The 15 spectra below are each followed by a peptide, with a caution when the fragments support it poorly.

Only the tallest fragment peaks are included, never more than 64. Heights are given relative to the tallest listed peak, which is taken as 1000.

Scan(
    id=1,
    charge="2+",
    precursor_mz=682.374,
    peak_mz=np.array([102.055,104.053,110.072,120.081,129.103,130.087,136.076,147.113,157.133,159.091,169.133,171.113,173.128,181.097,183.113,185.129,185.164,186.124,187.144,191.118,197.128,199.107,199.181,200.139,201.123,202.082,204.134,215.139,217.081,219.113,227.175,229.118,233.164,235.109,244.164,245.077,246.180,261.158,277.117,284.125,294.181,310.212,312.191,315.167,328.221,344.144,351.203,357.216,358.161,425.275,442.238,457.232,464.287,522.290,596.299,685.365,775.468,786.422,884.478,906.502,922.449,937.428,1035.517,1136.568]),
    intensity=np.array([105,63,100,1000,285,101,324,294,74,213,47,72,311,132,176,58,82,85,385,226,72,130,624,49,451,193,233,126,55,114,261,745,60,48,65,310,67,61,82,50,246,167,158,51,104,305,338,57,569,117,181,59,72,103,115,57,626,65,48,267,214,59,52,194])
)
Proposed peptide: IDEVMPTLIFGK picked at isotope +1 (99%)
Molecular formula: C63H103N13O18S
Annotation: [(102.055, "immonium E"), (104.053, "immonium M"), (120.081, "immonium F"), (129.103, "y1-H2O"), (130.087, "y1-NH3"), (147.113, "y1"), (186.124, "y2-H2O"), (201.123, "a2"), (204.134, "y2"), (229.118, "b2"), (294.181, "int PTL-H2O"), (310.212, "int TLI-H2O"), (312.191, "int PTL"), (328.221, "int TLI"), (344.144, "int DEV"), (351.203, "y3"), (358.161, "b3"), (425.275, "int PTLI"), (457.232, "b4"), (464.287, "y4"), (775.468, "y7"), (906.502, "y8")]

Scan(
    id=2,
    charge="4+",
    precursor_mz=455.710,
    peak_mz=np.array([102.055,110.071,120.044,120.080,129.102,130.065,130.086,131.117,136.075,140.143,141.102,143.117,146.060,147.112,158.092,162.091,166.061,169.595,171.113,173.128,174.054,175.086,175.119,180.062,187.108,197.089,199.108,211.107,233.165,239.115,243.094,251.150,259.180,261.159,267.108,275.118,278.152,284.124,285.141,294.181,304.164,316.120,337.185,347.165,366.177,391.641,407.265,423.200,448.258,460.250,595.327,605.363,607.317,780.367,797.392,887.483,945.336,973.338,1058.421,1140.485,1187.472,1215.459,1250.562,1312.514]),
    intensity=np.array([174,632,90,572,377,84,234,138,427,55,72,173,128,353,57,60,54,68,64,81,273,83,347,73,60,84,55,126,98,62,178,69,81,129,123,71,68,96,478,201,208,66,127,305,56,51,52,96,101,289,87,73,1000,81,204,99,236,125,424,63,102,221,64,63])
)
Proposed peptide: HEVGEGYYIEPTIFK and a calcium ion in place of two protons (+37.947 Da), position not fixed by the fragments (90%)
Annotation: [(102.055, "immonium E"), (110.071, "immonium H"), (120.080, "immonium F"), (129.102, "y1-H2O"), (130.086, "y1-NH3"), (136.075, "immonium Y"), (147.112, "y1"), (239.115, "a2"), (267.108, "b2"), (294.181, "y2"), (366.177, "b3"), (407.265, "y3"), (423.200, "b4"), (605.363, "y5"), (1187.472, "a10"), (1215.459, "b10"), (1312.514, "b11")]

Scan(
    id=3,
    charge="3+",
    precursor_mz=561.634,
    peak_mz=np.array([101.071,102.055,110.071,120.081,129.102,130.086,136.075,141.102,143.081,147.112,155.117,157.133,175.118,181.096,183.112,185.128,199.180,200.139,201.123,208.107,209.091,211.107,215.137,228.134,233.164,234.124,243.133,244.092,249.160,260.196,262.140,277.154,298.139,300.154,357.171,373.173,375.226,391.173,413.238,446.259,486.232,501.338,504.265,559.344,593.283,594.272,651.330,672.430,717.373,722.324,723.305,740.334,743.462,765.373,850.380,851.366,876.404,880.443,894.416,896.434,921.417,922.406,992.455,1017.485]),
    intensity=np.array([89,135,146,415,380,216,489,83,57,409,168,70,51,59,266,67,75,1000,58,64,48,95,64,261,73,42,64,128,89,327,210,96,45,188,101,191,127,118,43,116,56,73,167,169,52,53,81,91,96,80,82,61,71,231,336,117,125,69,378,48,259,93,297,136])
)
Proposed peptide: QPFTHEQAALLADLK picked at isotope +1 (99%)
Molecular formula: C76H120N20O23
Annotation: [(101.071, "a1"), (102.055, "immonium E"), (110.071, "immonium H"), (120.081, "immonium F"), (129.102, "y1-H2O"), (130.086, "y1-NH3"), (147.112, "y1"), (208.107, "b2-H2O"), (209.091, "b2-NH3"), (260.196, "y2"), (300.154, "int LAD"), (375.226, "y3"), (413.238, "int LLAD"), (446.259, "y4"), (559.344, "y5"), (593.283, "b5-H2O"), (672.430, "y6"), (722.324, "b6-H2O"), (723.305, "b6-NH3"), (740.334, "b6"), (743.462, "y7"), (850.380, "b7-H2O"), (851.366, "b7-NH3"), (921.417, "b8-H2O"), (922.406, "b8-NH3"), (992.455, "b9-H2O")]

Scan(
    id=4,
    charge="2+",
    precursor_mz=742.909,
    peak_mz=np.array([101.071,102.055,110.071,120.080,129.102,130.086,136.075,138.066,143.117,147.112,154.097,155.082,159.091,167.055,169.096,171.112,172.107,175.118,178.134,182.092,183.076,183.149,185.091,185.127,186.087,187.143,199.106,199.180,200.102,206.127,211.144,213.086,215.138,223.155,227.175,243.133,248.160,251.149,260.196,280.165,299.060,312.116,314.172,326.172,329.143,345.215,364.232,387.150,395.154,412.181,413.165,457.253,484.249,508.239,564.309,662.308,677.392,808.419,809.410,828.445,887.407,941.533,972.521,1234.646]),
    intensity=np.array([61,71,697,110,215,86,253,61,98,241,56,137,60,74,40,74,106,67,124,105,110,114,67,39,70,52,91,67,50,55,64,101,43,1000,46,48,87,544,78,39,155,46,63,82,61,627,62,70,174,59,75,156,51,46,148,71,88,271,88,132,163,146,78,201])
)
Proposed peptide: QAETILNAANIPTK picked at isotope +1 (99%)
Molecular formula: C64H110N18O22
Annotation: [(101.071, "a1"), (102.055, "immonium E"), (129.102, "y1-H2O"), (130.086, "y1-NH3"), (147.112, "y1"), (172.107, "a2"), (182.092, "b2-H2O"), (183.076, "b2-NH3"), (200.102, "b2"), (248.160, "y2"), (312.116, "b3-NH3"), (329.143, "b3"), (345.215, "y3"), (412.181, "b4-H2O"), (413.165, "b4-NH3"), (828.445, "y8"), (941.533, "y9")]

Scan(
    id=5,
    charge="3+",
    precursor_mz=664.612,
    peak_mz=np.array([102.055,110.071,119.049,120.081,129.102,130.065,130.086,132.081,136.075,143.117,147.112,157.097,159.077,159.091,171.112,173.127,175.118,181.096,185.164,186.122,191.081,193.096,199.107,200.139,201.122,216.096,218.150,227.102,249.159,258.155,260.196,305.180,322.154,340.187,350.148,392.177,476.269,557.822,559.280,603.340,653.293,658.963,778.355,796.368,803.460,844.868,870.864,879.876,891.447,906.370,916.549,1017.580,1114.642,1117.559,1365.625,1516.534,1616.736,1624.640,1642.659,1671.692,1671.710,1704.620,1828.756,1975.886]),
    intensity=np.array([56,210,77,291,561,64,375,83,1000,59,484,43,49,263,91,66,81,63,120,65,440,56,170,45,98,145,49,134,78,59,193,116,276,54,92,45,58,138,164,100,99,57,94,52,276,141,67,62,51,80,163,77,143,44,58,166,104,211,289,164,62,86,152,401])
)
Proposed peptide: YWAEELANQEEDSELK, carrying a calcium ion in place of two protons (+37.947 Da) at an undetermined site (40%); or none of these (60%)
Annotation: [(102.055, "immonium E"), (129.102, "y1-H2O"), (130.086, "y1-NH3"), (136.075, "immonium Y"), (147.112, "y1"), (159.091, "immonium W"), (260.196, "y2"), (322.154, "a2"), (350.148, "b2"), (476.269, "y4"), (906.370, "y15-NH3^2"), (1516.534, "b12"), (1624.640, "y14-H2O"), (1642.659, "y14"), (1828.756, "y15")]

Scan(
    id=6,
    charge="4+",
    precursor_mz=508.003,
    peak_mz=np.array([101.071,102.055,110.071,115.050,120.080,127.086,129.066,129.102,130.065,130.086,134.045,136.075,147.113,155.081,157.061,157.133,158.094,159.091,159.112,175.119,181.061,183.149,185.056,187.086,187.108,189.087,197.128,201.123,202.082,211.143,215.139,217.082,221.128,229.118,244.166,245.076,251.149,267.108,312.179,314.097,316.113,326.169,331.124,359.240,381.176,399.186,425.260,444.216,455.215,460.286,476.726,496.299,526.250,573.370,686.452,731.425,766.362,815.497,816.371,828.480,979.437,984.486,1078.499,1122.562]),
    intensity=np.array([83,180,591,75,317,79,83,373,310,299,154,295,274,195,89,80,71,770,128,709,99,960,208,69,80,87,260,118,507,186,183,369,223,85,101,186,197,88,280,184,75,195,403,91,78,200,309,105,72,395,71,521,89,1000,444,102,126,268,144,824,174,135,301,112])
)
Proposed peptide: PIDEAGPVEHSNTWAIHR (99%)
Molecular formula: C89H133N27O28
Annotation: [(102.055, "immonium E"), (110.071, "immonium H"), (158.094, "y1-NH3"), (159.091, "immonium W"), (175.119, "y1"), (183.149, "a2"), (211.143, "b2"), (312.179, "y2"), (316.113, "int DEA"), (326.169, "b3"), (425.260, "y3"), (455.215, "b4"), (496.299, "y4"), (526.250, "b5"), (984.486, "y8")]

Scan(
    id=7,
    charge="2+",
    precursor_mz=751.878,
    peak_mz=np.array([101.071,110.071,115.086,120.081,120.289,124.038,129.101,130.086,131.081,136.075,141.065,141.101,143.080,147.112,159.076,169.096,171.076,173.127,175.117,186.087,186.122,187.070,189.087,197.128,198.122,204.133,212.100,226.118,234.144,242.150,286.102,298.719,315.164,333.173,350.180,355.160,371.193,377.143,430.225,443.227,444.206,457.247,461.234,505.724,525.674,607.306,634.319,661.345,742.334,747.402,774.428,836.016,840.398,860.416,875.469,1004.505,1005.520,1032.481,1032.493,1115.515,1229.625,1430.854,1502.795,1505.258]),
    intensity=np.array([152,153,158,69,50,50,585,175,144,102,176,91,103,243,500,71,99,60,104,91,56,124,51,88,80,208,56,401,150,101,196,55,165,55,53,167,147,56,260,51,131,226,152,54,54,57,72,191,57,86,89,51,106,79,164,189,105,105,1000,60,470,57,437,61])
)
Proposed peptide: SANPQETLSIQEGK picked at isotope +1 (99%)
Molecular formula: C62H104N18O25
Annotation: [(101.071, "immonium Q"), (129.101, "y1-H2O"), (130.086, "y1-NH3"), (131.081, "a2"), (141.065, "b2-H2O"), (147.112, "y1"), (159.076, "b2"), (186.122, "y2-H2O"), (204.133, "y2"), (315.164, "y3-H2O"), (333.173, "y3"), (355.160, "int PQE"), (443.227, "y4-H2O"), (444.206, "y4-NH3"), (461.234, "y4"), (661.345, "y6"), (774.428, "y7"), (875.469, "y8"), (1004.505, "y9"), (1229.625, "y11")]

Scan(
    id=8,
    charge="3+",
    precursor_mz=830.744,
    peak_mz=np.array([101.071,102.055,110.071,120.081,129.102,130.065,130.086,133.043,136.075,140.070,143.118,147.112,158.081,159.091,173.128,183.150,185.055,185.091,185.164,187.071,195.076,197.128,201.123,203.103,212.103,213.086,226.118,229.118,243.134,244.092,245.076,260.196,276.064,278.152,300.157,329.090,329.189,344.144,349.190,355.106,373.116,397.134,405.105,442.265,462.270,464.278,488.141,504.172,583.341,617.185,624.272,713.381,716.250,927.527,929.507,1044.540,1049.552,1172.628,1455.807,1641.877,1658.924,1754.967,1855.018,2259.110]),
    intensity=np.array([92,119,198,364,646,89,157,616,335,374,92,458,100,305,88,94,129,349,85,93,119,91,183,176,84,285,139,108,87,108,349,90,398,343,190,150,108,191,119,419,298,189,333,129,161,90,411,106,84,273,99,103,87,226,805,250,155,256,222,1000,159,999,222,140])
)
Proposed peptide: ETC[Carbamidomethyl]DEVLGELGIKDPQLELAMK picked at isotope +2 (90%)
Molecular formula: C106H178N26O38S2
Annotation: [(101.071, "immonium Q"), (102.055, "a1"), (129.102, "y1-H2O"), (130.086, "y1-NH3"), (133.043, "immonium C(cam)"), (147.112, "y1"), (187.071, "int GE"), (201.123, "int EV-CO"), (203.103, "a2"), (213.086, "b2-H2O"), (226.118, "int PQ"), (229.118, "int EV"), (243.134, "int EL"), (245.076, "int DE"), (276.064, "int C[Carbamidomethyl]D"), (278.152, "y2"), (300.157, "int LGE"), (344.144, "int DEV"), (349.190, "y3"), (373.116, "b3-H2O"), (405.105, "int C[Carbamidomethyl]DE"), (462.270, "y4"), (488.141, "b4-H2O"), (504.172, "int C[Carbamidomethyl]DEV"), (617.185, "b5-H2O"), (716.250, "b6-H2O"), (927.527, "y17^2"), (929.507, "y8"), (1044.540, "y9"), (1049.552, "y19^2"), (1172.628, "y10"), (1455.807, "y13"), (1641.877, "y15"), (1754.967, "y16")]

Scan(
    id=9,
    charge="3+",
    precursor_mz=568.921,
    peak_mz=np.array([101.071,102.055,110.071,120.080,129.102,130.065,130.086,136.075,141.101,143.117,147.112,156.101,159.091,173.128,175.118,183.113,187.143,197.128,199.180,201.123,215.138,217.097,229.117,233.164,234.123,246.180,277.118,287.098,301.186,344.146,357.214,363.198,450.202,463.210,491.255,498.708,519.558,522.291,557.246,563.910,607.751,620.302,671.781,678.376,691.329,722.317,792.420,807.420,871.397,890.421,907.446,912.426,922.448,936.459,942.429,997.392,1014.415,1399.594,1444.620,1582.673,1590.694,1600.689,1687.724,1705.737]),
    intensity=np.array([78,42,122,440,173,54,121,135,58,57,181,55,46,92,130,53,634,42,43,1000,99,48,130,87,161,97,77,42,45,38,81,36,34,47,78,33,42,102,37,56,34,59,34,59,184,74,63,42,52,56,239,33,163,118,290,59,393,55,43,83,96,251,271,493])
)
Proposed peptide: NFTIQLGSDAEQTSR plus a calcium ion in place of two protons (+37.947 Da), site not determined (90%)
Annotation: [(101.071, "immonium Q"), (102.055, "immonium E"), (120.080, "immonium F"), (175.118, "y1"), (234.123, "a2"), (363.198, "y3"), (491.255, "y4"), (620.302, "y5"), (691.329, "y6"), (722.317, "y13^2"), (997.392, "b9-NH3"), (1014.415, "b9"), (1590.694, "y14")]

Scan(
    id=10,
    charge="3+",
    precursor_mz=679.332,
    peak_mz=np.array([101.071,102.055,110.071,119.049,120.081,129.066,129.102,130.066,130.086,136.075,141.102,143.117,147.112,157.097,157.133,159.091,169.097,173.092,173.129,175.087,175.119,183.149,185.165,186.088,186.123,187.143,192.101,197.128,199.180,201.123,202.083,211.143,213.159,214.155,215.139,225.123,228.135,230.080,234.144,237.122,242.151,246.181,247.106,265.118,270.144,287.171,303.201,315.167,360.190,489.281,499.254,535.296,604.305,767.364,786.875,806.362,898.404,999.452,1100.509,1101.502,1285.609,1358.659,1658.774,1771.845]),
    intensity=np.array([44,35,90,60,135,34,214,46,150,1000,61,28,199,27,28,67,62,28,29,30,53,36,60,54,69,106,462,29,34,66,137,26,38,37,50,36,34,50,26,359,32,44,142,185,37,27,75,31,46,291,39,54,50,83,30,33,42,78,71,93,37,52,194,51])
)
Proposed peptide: YTLSNATK[Carbamidomethyl]TTMYDWGVK (90%)
Molecular formula: C91H138N22O29S
Annotation: [(129.102, "y1-H2O"), (130.086, "y1-NH3"), (136.075, "immonium Y"), (147.112, "y1"), (157.097, "int GV"), (159.091, "immonium W"), (173.092, "int AT"), (173.129, "int LS-CO"), (186.088, "int NA"), (187.143, "int TL-CO"), (197.128, "int TL-H2O"), (201.123, "int LS"), (202.083, "int SN"), (215.139, "int TL"), (237.122, "a2"), (246.181, "y2"), (247.106, "b2-H2O"), (265.118, "b2"), (287.171, "int TK[Carbamidomethyl]"), (303.201, "y3"), (315.167, "int LSN"), (360.190, "b3-H2O"), (489.281, "y4"), (604.305, "y5"), (767.364, "y6"), (898.404, "y7"), (999.452, "y8"), (1100.509, "y9"), (1101.502, "y9 isotope"), (1285.609, "y10"), (1658.774, "y14"), (1771.845, "y15")]

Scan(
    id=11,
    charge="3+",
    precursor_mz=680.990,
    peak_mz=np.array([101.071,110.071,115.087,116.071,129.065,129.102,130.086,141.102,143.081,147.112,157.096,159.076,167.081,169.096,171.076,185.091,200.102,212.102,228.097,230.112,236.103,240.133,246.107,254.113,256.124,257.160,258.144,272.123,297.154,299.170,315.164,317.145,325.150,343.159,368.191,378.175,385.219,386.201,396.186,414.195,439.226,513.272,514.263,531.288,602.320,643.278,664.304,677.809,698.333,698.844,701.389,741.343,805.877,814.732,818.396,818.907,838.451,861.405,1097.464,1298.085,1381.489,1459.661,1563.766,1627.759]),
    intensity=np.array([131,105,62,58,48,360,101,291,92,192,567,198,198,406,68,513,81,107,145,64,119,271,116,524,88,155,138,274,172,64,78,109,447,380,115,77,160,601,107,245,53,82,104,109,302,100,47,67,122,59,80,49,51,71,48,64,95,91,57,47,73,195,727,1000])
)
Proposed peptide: PSSAAPAAGSMQM[Oxidation]HVAQQQK (55%); or PSSAAPAAGSM[Oxidation]QMHVAQQQK (45%)
The site of the modification is ambiguous.
Annotation, taking the likeliest candidate: [(101.071, "immonium Q"), (110.071, "immonium H"), (115.087, "int AA-CO"), (129.065, "int AG"), (129.102, "y1-H2O"), (130.086, "y1-NH3"), (141.102, "int AP-CO"), (143.081, "int AA"), (147.112, "y1"), (157.096, "a2"), (159.076, "int SA"), (167.081, "b2-H2O"), (169.096, "int AP"), (185.091, "b2"), (200.102, "int AQ"), (212.102, "int SAA-H2O"), (228.097, "int SSA-H2O"), (230.112, "int SAA"), (240.133, "int AAP"), (246.107, "int SSA"), (254.113, "b3-H2O"), (257.160, "y2-H2O"), (258.144, "y2-NH3"), (272.123, "b3"), (297.154, "int PAAG"), (299.170, "int VAQ"), (315.164, "a4"), (317.145, "int SSAA"), (325.150, "b4-H2O"), (343.159, "b4"), (385.219, "y3-H2O"), (386.201, "y3-NH3"), (396.186, "b5-H2O"), (414.195, "b5"), (513.272, "y4-H2O"), (514.263, "y4-NH3"), (531.288, "y4"), (602.320, "y5"), (701.389, "y6"), (805.877, "y15-NH3^2"), (838.451, "y7"), (1459.661, "y13"), (1563.766, "y15-CH4SO"), (1627.759, "y15")]

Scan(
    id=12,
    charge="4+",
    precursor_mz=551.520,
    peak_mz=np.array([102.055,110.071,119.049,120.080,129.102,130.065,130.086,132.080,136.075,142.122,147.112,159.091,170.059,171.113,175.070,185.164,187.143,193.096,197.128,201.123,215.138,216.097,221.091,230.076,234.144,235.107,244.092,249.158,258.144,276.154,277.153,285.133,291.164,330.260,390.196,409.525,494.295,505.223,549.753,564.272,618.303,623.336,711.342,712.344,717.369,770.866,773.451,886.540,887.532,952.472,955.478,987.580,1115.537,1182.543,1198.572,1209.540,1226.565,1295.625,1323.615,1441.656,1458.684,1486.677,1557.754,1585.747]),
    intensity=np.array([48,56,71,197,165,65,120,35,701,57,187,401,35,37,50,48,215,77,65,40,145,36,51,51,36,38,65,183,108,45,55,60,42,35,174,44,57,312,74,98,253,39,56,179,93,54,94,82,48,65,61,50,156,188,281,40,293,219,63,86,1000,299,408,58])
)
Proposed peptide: YLNEVTLLNQPYVIDNEK and a calcium ion in place of two protons (+37.947 Da), position not fixed by the fragments (90%)
Annotation: [(102.055, "immonium E"), (129.102, "y1-H2O"), (130.065, "y2-NH3^2"), (130.086, "y1-NH3"), (136.075, "immonium Y"), (147.112, "y1"), (249.158, "a2"), (258.144, "y2-H2O"), (276.154, "y2"), (277.153, "b2"), (390.196, "y3"), (505.223, "y4"), (618.303, "y5"), (717.369, "y6"), (1198.572, "a10"), (1209.540, "b10-NH3"), (1226.565, "b10"), (1295.625, "a11"), (1323.615, "b11"), (1458.684, "a12"), (1486.677, "b12"), (1557.754, "a13"), (1585.747, "b13")]

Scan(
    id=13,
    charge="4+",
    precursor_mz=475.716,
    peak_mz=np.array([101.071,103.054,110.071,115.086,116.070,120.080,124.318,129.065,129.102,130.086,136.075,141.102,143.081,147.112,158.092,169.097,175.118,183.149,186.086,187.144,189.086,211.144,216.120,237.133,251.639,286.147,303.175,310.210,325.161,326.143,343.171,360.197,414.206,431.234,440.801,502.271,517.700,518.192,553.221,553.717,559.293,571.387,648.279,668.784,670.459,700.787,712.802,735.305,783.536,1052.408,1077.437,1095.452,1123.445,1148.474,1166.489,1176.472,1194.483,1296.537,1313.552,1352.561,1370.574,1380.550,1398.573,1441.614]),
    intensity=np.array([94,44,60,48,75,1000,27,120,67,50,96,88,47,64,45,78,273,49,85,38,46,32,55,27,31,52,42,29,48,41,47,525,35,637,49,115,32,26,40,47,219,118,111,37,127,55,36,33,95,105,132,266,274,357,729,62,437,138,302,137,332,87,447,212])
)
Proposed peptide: EQC[Carbamidomethyl]LNQLAGAAFGAAGQR + a calcium ion in place of two protons (+37.947 Da) (site open) (90%)
Annotation: [(101.071, "immonium Q"), (115.086, "int AA-CO"), (120.080, "immonium F"), (129.065, "int AG"), (143.081, "int AA"), (158.092, "y1-NH3"), (175.118, "y1"), (186.086, "int GQ"), (216.120, "y4^2"), (251.639, "y5^2"), (286.147, "y2-NH3"), (303.175, "y2"), (343.171, "y3-NH3"), (360.197, "y3"), (414.206, "y4-NH3"), (431.234, "y4"), (502.271, "y5"), (559.293, "y6"), (1052.408, "b9"), (1095.452, "a10"), (1123.445, "b10"), (1166.489, "a11"), (1176.472, "b11-H2O"), (1194.483, "b11"), (1370.574, "a13"), (1380.550, "b13-H2O"), (1398.573, "b13")]

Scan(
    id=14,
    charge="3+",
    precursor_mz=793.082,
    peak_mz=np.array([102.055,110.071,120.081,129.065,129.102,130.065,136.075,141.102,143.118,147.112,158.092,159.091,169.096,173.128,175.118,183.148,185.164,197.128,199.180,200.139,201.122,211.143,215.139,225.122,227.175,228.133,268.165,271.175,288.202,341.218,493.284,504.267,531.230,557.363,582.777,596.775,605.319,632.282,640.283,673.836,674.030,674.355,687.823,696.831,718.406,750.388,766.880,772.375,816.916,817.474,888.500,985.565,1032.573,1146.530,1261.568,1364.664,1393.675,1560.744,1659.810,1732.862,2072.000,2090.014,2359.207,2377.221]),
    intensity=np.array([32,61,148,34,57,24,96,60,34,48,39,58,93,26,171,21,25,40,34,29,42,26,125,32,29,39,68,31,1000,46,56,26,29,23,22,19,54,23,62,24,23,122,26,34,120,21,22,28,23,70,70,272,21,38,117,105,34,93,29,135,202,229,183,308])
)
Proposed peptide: EIDGGLQTVQLSLPAVITTDLR and a calcium ion in place of two protons (+37.947 Da), position not fixed by the fragments (40%); or none of these (60%)
Annotation: [(141.102, "int PA-CO"), (158.092, "y1-NH3"), (169.096, "int PA"), (173.128, "int TV-CO"), (175.118, "y1"), (183.148, "int LP-CO"), (197.128, "int IT-H2O"), (200.139, "int VQ-CO"), (201.122, "int TV"), (211.143, "int LP"), (215.139, "int IT"), (228.133, "int VQ"), (268.165, "int PAV"), (271.175, "y2-NH3"), (288.202, "y2"), (341.218, "int VQL"), (493.284, "y9^2"), (504.267, "y4"), (605.319, "y5"), (718.406, "y6"), (817.474, "y7"), (888.500, "y8"), (985.565, "y9"), (1261.568, "b12-H2O"), (1560.744, "b15"), (1659.810, "b16"), (2072.000, "b20-H2O"), (2090.014, "b20"), (2377.221, "precursor")]

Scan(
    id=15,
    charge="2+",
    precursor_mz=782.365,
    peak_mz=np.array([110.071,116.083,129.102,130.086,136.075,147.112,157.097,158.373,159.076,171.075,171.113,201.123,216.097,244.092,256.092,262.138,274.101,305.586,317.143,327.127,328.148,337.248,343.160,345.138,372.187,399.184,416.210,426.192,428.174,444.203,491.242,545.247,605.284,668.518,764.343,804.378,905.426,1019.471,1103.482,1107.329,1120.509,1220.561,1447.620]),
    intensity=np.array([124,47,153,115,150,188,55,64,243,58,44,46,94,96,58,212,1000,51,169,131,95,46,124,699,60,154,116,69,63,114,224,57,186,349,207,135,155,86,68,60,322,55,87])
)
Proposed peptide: TGDAVTNTAQNTQN[Deamidated]K (98%)
Molecular formula: C61H102N20O28
Annotation: [(129.102, "y1-H2O"), (130.086, "y1-NH3"), (147.112, "y1"), (159.076, "b2"), (171.113, "int AV"), (201.123, "int VT"), (216.097, "int TN"), (244.092, "int QN[Deamidated]"), (256.092, "b3-H2O"), (262.138, "y2"), (274.101, "b3"), (317.143, "a4"), (327.127, "b4-H2O"), (343.160, "int GDAV"), (345.138, "b4"), (372.187, "y3-H2O"), (416.210, "a5"), (426.192, "b5-H2O"), (444.203, "b5"), (491.242, "y4"), (545.247, "b6"), (605.284, "y5"), (804.378, "y7"), (905.426, "y8"), (1019.471, "y9"), (1103.482, "y10-NH3"), (1120.509, "y10")]

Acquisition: Digestion enzyme: trypsin. Recorded on Q Exactive. Fragment peaks have been charge-reduced to 1+ wherever their charge could be determined.